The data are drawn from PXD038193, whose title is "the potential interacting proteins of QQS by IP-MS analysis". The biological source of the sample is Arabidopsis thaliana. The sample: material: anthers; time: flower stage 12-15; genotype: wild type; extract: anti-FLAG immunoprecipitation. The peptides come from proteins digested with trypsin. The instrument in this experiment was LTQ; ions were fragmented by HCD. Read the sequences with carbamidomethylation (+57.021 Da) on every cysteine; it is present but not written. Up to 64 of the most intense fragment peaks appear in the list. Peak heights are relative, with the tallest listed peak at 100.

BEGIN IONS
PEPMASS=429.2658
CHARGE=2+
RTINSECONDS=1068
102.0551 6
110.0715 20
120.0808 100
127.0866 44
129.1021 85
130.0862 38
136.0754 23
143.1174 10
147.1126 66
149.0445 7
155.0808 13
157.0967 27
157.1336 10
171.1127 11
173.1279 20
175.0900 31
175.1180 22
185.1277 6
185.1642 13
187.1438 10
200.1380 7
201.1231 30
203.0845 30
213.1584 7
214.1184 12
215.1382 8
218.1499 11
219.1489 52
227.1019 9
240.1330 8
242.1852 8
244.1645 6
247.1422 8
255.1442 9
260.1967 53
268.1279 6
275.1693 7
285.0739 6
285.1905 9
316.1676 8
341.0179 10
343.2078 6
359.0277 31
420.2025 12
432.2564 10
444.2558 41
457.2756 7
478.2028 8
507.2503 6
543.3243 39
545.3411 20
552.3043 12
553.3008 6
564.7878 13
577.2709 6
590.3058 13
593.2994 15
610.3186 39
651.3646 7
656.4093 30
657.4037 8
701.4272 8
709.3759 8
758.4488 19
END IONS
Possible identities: {"VGGVLAVSR": "99%"}
Molecular formula: C37H68N12O11; Theoretical neutral mass: 856.5131 Da; Mass error: +4.7 ppm; Share of listed intensity explained: 17%; Bonds covered: 6 of 8; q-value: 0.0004; Measured neutral mass: 856.517 Da; Residues the ladder does not order: A6-S8
Fragment matches:
129.1021 a2
157.0967 b2
175.1180 y1
545.3411 y5
758.4488 y8
214.1184 b3
432.2564 y4
701.4272 y7
343.2078 y3-H2O